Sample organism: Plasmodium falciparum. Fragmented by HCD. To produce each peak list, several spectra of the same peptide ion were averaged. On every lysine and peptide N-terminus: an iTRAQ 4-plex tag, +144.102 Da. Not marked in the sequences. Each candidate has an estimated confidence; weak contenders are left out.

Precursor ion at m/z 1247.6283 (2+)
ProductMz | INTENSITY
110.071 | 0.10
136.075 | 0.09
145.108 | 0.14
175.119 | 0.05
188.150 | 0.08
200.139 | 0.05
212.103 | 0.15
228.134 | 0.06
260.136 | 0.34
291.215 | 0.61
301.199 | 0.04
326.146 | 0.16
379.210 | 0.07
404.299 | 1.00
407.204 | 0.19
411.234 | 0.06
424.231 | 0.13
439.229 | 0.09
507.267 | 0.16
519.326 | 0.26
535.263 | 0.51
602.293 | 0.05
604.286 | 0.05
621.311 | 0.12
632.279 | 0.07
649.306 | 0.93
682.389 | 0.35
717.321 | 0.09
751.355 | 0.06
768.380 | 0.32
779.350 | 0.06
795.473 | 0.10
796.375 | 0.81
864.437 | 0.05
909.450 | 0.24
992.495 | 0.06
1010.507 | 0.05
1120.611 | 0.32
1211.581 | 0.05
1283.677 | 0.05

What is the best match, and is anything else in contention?
DFQNFITSNYPNNIYDLK
Estimated confidence: 0.99
Other contenders: none close

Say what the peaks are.
136.075 imm. Y; 145.108 tag ion; 200.139 NI-CO internal; 212.103 PN internal; 228.134 NI internal; 260.136 b1; 291.215 y1; 326.146 PNN internal; 379.210 a2; 404.299 y2; 407.204 b2; 439.229 PNNI internal; 507.267 a3; 519.326 y3; 535.263 b3; 602.293 PNNIY internal; 621.311 a4; 632.279 b4-NH3; 649.306 b4; 682.389 y4; 717.321 PNNIYD internal; 768.380 a5; 779.350 b5-NH3; 795.473 y5; 796.375 b5; 909.450 b6; 992.495 b7-H2O; 1010.507 b7; 1120.611 y8; 1211.581 b9; 1283.677 y9

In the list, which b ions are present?
b1, b2, b3, b4, b5, b6, b7 and b9.

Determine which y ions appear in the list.
y1, y2, y3, y4, y5, y8 and y9.